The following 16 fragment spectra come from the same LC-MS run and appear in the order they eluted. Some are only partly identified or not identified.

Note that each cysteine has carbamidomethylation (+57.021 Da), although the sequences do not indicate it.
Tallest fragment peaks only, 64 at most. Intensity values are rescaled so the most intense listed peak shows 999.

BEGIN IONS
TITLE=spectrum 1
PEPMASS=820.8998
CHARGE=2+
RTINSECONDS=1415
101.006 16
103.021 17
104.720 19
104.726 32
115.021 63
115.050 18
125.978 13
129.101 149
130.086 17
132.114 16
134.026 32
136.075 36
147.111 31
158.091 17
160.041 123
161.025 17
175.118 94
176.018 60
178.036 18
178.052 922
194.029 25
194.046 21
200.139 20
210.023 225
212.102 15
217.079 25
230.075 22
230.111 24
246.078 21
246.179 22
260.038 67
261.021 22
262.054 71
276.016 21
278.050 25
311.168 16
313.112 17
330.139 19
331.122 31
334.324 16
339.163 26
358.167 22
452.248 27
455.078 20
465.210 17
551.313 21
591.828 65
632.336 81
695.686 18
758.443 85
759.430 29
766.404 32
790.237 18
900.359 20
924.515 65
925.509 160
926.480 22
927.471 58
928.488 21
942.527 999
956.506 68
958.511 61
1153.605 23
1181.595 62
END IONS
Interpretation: GGDTQGGSTITQQYVK with an M+1 precursor
Estimated confidence: fairly confident
Peak annotations:
147.11  y1
246.18  y2
766.40  y6
1181.60  y11
115.05  b2
230.08  b3
331.12  b4
129.10  y1-H2O
130.09  y1-NH3
313.11  b4-H2O
136.08  immonium Y

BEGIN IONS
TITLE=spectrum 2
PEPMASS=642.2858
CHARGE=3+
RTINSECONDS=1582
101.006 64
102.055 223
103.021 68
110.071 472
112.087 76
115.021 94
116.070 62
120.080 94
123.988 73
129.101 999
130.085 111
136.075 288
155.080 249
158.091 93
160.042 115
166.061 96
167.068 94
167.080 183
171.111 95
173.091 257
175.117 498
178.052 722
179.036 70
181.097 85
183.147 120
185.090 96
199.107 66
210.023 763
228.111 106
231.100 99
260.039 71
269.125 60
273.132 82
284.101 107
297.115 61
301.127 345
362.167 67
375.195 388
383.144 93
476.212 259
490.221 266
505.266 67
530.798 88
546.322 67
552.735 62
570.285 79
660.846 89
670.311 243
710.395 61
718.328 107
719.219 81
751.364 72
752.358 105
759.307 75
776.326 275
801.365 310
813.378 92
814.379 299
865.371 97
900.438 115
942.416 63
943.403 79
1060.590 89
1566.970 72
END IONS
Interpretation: YHPTYNPSVM[+15.9949]EVDAER with an M+1 precursor
Estimated confidence: fairly confident
Peak annotations:
175.12  y1
375.20  y3
490.22  y4
718.33  y6
865.37  y7
301.13  b2
776.33  b6
158.09  y1-NH3
801.37  y7-CH4SO
900.44  y8-CH4SO
759.31  b6-NH3
273.13  a2
362.17  int PTY
476.21  int PTYN
102.06  immonium E
110.07  immonium H
112.09  immonium R-NH3
136.08  immonium Y

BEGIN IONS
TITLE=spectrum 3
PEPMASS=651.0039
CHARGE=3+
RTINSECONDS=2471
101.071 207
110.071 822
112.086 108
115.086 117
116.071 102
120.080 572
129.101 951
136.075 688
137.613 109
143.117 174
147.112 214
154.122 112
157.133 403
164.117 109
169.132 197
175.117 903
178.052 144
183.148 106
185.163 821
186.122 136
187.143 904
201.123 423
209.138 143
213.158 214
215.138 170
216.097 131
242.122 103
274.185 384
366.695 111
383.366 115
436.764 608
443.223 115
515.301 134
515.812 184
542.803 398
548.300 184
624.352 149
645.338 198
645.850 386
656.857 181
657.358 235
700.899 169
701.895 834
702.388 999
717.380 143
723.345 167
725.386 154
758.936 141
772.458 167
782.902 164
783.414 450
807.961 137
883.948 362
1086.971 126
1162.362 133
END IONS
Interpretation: ALGSGDHVEPDLSIREVR with an M+1 precursor
Estimated confidence: fairly confident
Peak annotations:
175.12  y1
274.19  y2
436.76  y7²⁺
542.80  y9²⁺
656.86  y11²⁺
725.39  y12²⁺
782.90  y13²⁺
157.13  a2
110.07  immonium H
112.09  immonium R-NH3
657.36  y11²⁺ M+1

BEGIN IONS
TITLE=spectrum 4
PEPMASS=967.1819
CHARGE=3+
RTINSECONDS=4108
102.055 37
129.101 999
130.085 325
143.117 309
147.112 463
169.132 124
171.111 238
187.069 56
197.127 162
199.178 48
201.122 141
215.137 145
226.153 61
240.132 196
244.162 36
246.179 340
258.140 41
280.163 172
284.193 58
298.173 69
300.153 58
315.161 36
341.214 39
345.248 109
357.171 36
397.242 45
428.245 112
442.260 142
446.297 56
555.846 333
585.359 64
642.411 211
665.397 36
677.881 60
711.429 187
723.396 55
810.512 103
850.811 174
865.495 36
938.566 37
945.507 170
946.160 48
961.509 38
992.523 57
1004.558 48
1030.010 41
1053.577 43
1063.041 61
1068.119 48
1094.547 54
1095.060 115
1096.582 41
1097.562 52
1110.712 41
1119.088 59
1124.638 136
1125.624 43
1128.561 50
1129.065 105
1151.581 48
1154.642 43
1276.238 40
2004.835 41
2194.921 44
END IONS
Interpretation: GILGEKLGM[+15.9949]TQVWDEN[+0.9840]NRVVPVTVVK with an M+1 precursor
Estimated confidence: leaning
Competing matches: GILGEKLGM[+15.9949]TQVWDENN[+0.9840]RVVPVTVVK with an M+1 precursor [doubtful]
Peak annotations (best match):
147.11  y1
246.18  y2
345.25  y3
446.30  y4
642.41  y6
1110.71  y10
555.85  y10²⁺
677.88  y12²⁺
992.52  y17²⁺
1094.55  y19²⁺
171.11  b2
284.19  b3
341.21  b4
711.43  b7
1030.01  b18²⁺
1129.07  b20²⁺
129.10  y1-H2O
130.09  y1-NH3
215.14  y4-NH3²⁺
143.12  a2
945.51  precursor-CH4SO³⁺
169.13  int VP-CO
187.07  int GE
197.13  int VP
201.12  int VT
240.13  int EK-H2O
258.14  int EK
280.16  int PVT-H2O
298.17  int PVT
300.15  int LGE
315.16  int GEK
397.24  int VPVT
428.25  int LGEK
102.06  immonium E

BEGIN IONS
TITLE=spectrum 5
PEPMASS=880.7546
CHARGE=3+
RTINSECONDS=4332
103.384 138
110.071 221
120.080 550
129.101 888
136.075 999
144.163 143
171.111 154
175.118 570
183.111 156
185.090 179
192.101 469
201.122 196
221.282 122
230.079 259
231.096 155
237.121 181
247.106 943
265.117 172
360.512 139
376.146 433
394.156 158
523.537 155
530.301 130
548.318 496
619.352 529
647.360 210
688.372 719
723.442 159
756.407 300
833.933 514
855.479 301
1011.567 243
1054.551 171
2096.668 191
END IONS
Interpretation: YTEVSGGPSPTADFSMGVVHAPYLR with an M+2 precursor
Estimated confidence: fairly confident
Peak annotations:
175.12  y1
548.32  y4
619.35  y5
756.41  y6
855.48  y7
1011.57  y9
265.12  b2
394.16  b3
530.30  y4-H2O
247.11  b2-H2O
376.15  b3-H2O
237.12  a2
185.09  int PS
231.10  int TE
110.07  immonium H
120.08  immonium F
136.08  immonium Y

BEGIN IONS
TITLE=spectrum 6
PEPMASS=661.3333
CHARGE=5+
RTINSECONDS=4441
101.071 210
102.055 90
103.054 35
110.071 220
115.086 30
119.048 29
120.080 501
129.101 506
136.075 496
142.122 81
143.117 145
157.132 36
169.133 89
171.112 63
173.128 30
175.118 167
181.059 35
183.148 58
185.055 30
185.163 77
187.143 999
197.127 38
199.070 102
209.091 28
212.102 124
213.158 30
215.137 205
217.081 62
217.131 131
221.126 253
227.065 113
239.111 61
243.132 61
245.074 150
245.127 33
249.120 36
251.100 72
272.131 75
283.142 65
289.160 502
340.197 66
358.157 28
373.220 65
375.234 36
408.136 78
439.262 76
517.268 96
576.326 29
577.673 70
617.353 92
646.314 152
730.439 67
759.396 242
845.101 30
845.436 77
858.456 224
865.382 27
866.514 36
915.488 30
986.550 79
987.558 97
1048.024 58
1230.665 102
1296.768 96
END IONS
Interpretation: TLEDYFPNKVHQQEVNEPFKVLELDNR with an M+1 precursor
Estimated confidence: fairly confident
Peak annotations:
175.12  y1
289.16  y2
517.27  y4
646.31  y5
759.40  y6
858.46  y7
986.55  y8
1230.67  y10
1048.02  y17²⁺
845.10  y21³⁺
215.14  b2
272.13  y2-NH3
197.13  b2-H2O
187.14  a2
185.16  int VL-CO
212.10  int PN
213.16  int VL
217.08  int ED-CO
217.13  int FP-CO
227.07  int ED-H2O
243.13  int LE
245.07  int ED
245.13  int FP
340.20  int PNK
358.16  int LED
373.22  int PFK
375.23  int FKV
408.14  int EDY
439.26  int PNKV
101.07  immonium Q
102.06  immonium E
110.07  immonium H
120.08  immonium F
136.08  immonium Y
845.44  y21³⁺ M+1
987.56  y8 M+1

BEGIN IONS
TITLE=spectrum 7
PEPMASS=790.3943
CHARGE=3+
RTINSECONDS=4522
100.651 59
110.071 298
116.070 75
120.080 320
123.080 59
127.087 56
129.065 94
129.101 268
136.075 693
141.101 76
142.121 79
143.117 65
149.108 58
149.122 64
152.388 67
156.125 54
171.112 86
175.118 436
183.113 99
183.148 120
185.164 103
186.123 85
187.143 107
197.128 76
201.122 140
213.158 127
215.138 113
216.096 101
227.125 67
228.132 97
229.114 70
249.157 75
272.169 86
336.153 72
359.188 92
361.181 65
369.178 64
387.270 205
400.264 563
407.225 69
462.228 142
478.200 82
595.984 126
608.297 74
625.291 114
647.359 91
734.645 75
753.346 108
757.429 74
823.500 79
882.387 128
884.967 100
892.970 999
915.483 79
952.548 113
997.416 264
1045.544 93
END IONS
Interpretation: GKVFNTLGEVLNVDEQYTGER with an M+1 precursor
Estimated confidence: fairly confident
Peak annotations:
175.12  y1
361.18  y3
462.23  y4
625.29  y5
753.35  y6
882.39  y7
997.42  y8
186.12  b2
120.08  immonium F
136.08  immonium Y

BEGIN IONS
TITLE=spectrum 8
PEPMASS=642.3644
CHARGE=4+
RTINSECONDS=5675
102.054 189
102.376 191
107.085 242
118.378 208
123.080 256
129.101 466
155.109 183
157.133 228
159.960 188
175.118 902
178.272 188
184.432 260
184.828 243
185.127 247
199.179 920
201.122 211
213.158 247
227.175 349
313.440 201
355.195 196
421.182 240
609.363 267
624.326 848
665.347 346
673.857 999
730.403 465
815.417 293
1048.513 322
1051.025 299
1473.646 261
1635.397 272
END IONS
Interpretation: ILAAEPDAVLLIVGGGPYEKDLRR with an M+1 precursor
Estimated confidence: tentative
Peak annotations:
175.12  y1
624.33  y11²⁺
673.86  y12²⁺
730.40  y13²⁺
227.18  b2
665.35  y12-NH3²⁺
199.18  a2
157.13  int LA-CO
185.13  int LA
213.16  int VL
609.36  int PDAVLL
102.05  immonium E

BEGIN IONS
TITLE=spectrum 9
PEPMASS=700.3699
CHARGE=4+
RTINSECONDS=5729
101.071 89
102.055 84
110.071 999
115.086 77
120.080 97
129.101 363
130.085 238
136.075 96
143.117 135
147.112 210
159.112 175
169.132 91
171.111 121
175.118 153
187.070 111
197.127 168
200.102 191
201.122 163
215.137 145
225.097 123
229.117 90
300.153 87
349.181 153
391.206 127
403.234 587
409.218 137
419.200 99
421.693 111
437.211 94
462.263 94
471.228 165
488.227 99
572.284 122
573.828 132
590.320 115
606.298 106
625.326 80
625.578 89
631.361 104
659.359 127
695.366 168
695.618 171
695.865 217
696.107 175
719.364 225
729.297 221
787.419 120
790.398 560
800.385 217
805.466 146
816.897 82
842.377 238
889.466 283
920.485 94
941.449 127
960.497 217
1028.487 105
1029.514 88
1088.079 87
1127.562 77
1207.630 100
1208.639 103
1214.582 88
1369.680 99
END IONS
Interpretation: EGIHSVGELVARSEADLLDIRNFGAK with an M+2 precursor
Estimated confidence: fairly confident
Peak annotations:
147.11  y1
805.47  y7
403.23  y7²⁺
920.49  y8
573.83  y10²⁺
787.42  y22³⁺
187.07  b2
300.15  b3
437.21  b4
129.10  y1-H2O
130.09  y1-NH3
201.12  y2-NH3
419.20  b4-H2O
816.90  b16-H2O²⁺
102.06  a1
409.22  a4
695.37  precursor-H2O⁴⁺
695.62  precursor-NH3⁴⁺
110.07  immonium H
120.08  immonium F
695.87  precursor-NH3⁴⁺ M+1

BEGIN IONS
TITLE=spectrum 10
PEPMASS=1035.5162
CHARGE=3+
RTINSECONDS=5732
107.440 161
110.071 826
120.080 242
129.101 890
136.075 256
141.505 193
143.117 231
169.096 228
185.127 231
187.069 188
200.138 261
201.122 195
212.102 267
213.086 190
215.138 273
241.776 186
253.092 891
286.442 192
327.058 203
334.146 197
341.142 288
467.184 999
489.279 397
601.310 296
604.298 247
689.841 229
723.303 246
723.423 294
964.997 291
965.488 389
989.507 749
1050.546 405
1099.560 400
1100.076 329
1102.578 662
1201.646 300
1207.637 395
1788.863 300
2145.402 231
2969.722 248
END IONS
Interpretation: HDVDPNEVVAVGDEIEALVLQKEDKEGR with an M+1 precursor
Estimated confidence: leaning
Competing matches: HDVDPN[+0.9840]EVVAVGDEIEALVLQKEDKEGR [doubtful]
Peak annotations (best match):
489.28  y4
604.30  y5
989.51  y8
1102.58  y9
1201.65  y10
965.00  y17²⁺
1099.56  y20²⁺
253.09  b2
467.18  b4
334.15  b3-H2O
341.14  int PNE
110.07  immonium H

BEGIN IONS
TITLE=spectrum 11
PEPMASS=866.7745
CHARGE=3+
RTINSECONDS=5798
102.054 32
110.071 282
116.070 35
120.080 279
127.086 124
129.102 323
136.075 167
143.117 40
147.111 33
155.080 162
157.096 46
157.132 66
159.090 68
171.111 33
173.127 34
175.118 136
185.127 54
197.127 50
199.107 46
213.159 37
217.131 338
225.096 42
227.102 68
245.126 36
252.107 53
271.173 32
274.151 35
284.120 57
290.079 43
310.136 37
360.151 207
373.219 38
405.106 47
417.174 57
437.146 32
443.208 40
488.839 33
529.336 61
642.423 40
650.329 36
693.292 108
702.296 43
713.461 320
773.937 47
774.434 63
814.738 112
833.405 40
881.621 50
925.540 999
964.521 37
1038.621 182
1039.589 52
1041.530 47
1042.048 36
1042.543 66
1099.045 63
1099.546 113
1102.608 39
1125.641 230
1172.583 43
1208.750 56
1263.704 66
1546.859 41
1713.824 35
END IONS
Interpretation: VGPFDCEFVAVNHSIPDALAVAIR with an M+1 precursor
Estimated confidence: confident
Peak annotations:
175.12  y1
529.34  y5
642.42  y6
713.46  y7
925.54  y9
1038.62  y10
1125.64  y11
1546.86  y15
773.94  y15²⁺
1041.53  y19²⁺
1099.05  y20²⁺
1172.58  y21²⁺
157.10  b2
271.17  y2-NH3
129.10  a2
127.09  int GP-CO
143.12  int VA-CO
155.08  int GP
157.13  int AL-CO
171.11  int VA
185.13  int AL
217.13  int PF-CO
225.10  int HS
245.13  int PF
252.11  int NH
284.12  int PDA
290.08  int CE
360.15  int PFD
405.11  int DCE
417.17  int GPFD
437.15  int CEF
102.05  immonium E
110.07  immonium H
120.08  immonium F
774.43  y15²⁺ M+1
1099.55  y20²⁺ M+1

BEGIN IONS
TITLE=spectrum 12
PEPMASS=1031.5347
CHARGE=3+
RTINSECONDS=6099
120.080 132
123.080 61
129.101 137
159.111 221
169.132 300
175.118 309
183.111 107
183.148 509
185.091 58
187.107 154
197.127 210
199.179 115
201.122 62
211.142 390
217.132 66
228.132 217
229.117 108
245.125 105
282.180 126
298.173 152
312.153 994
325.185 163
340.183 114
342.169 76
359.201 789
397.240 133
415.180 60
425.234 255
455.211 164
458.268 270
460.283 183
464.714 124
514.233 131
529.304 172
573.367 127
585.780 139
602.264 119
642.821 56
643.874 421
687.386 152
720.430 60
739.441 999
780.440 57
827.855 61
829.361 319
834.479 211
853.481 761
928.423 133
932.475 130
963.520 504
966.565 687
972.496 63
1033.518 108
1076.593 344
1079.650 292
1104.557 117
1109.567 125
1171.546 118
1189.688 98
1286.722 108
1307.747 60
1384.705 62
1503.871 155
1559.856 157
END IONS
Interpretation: INPIEDM[+15.9949]PFLEDGTPVDIILNPLAVPSR with an M+1 precursor
Estimated confidence: fairly confident
Peak annotations:
175.12  y1
359.20  y3
458.27  y4
529.30  y5
739.44  y7
853.48  y8
966.57  y9
1079.65  y10
1307.75  y12
1503.87  y14
228.13  b2
325.19  b3
829.36  b7
245.13  y2-NH3
282.18  int PLA
298.17  int TPV
312.15  int PVD
340.18  int PIE
415.18  int LEDG
425.23  int PVDI
455.21  int PIED
120.08  immonium F

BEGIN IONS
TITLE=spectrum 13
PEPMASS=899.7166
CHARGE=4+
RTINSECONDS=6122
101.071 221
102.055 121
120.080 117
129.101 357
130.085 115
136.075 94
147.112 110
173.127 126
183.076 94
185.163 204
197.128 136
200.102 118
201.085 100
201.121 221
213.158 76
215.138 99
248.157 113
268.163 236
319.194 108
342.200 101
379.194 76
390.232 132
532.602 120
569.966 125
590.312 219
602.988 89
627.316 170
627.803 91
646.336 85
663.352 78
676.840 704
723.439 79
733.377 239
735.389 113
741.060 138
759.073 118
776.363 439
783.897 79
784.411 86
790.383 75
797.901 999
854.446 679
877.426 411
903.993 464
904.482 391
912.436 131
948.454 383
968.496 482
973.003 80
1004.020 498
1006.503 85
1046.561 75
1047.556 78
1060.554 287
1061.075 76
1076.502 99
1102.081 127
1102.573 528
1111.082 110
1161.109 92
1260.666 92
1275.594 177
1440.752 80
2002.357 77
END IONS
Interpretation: IGNRRGDNAPMAVIELVEALTVAQQATGEAEAATK with an M+1 precursor
Estimated confidence: confident
Peak annotations:
147.11  y1
248.16  y2
319.19  y3
390.23  y4
590.31  y6
776.36  y8
877.43  y9
948.45  y10
1076.50  y11
1275.59  y13
627.32  b12²⁺
676.84  b13²⁺
733.38  b14²⁺
797.90  b15²⁺
854.45  b16²⁺
569.97  b16³⁺
903.99  b17²⁺
602.99  b17³⁺
968.50  b18²⁺
1004.02  b19²⁺
1060.55  b20²⁺
1111.08  b21²⁺
741.06  b21³⁺
129.10  y1-H2O
130.09  y1-NH3
1102.08  b21-H2O²⁺
1102.57  b21-NH3²⁺
173.13  int TV-CO
183.08  int EA-H2O
185.16  int VI-CO
197.13  int LT-H2O
200.10  int AQ
201.09  int EA
201.12  int TV
213.16  int VI
215.14  int LT
342.20  int VIE
101.07  immonium Q
102.06  immonium E

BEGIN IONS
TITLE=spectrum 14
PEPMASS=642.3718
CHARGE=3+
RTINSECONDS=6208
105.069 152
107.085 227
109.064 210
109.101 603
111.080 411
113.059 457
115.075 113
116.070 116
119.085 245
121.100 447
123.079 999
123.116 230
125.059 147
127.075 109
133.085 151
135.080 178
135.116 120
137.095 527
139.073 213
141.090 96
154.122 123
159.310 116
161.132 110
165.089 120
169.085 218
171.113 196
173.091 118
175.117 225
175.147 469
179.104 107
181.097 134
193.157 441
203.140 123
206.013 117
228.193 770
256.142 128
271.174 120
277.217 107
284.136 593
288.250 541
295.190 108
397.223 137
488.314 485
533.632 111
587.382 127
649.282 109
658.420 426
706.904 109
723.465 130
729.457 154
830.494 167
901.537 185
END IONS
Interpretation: GASPWLLPTVATAAVSLLR with an M+2 precursor
Estimated confidence: fairly confident
Peak annotations:
175.12  y1
488.31  y4
587.38  y5
658.42  y6
729.46  y7
830.49  y8
901.54  y9
271.17  y2-NH3

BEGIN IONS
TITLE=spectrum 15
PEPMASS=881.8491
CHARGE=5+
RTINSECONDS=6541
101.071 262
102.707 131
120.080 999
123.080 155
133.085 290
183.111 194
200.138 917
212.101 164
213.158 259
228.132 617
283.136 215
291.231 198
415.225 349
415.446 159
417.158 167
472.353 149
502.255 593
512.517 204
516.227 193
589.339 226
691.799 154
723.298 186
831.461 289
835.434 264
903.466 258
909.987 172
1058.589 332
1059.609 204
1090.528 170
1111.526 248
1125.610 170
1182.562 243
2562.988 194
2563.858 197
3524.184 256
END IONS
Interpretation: NLPQIHILEPGQLNTYDVLVSDDVVFTQAAFESFVSGPNK with an M+3 precursor
Estimated confidence: tentative
Peak annotations:
415.23  y4
502.26  y5
835.43  y8
1111.53  y10
1182.56  y11
228.13  b2
1058.59  b9
200.14  a2
212.10  int PN
213.16  int VL
283.14  int PGQ
417.16  int VSDD
589.34  int PQIHI
101.07  immonium Q
120.08  immonium F

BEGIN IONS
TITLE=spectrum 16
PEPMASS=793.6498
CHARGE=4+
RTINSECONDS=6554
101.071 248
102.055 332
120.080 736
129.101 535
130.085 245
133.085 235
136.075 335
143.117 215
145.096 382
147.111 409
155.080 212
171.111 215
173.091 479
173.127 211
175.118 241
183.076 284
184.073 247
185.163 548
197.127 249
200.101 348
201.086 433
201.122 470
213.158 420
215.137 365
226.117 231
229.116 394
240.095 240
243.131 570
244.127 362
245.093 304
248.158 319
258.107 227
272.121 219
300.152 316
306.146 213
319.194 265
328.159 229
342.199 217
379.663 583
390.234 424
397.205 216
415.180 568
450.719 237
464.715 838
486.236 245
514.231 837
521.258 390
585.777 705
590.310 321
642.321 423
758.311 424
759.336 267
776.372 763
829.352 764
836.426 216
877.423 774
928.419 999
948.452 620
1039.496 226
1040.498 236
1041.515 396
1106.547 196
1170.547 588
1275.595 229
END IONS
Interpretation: RGDNAPM[+15.9949]AVIELVEALTVAQQATGEAEAATK with an M+1 precursor
Estimated confidence: fairly confident
Peak annotations:
147.11  y1
248.16  y2
319.19  y3
390.23  y4
590.31  y6
776.37  y8
877.42  y9
948.45  y10
1275.60  y13
514.23  b5
306.15  b6²⁺
758.31  b7
379.66  b7²⁺
829.35  b8
415.18  b8²⁺
928.42  b9
464.72  b9²⁺
1041.52  b10
521.26  b10²⁺
1170.55  b11
585.78  b11²⁺
642.32  b12²⁺
129.10  y1-H2O
130.09  y1-NH3
759.34  y8-NH3
1106.55  b11-CH4SO
486.24  a5
143.12  int AV-CO
145.10  int AT-CO
155.08  int AT-H2O
171.11  int AV
173.09  int AT
173.13  int TV-CO
183.08  int EA-H2O
185.16  int VI-CO
197.13  int LT-H2O
200.10  int AQ
201.09  int EA
201.12  int TV
213.16  int VI
215.14  int LT
226.12  int AAT-H2O
229.12  int VE
240.10  int GEA-H2O
243.13  int IE
244.13  int AAT
245.09  int PM[+15.9949]
258.11  int GEA
272.12  int AEA
300.15  int VEA
328.16  int AQQ
342.20  int VIE
101.07  immonium Q
102.06  immonium E

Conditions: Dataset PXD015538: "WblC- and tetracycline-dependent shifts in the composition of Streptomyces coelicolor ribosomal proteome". The specimen is from Streptomyces coelicolor A3(2). YEME cultures treated with 0.25 µg/ml tetracycline for 2 h; 70S ribosomes purified by sucrose gradient, urea denatured, reduced, alkylated, trypsin digested, C18 cleaned; nanoLC C18 100 min gradient, Q Exactive HCD, label-free quantification in MaxQuant. Sample conditions: strain: A3(2); material: 70S ribosome fraction; genotype: wblC deletion mutant; treatment: tetracycline; dose: 0.25 µg/ml; time: 2 h. The peptides result from digestion with trypsin. Spectra were acquired by HCD fragmentation; the instrument was Q Exactive.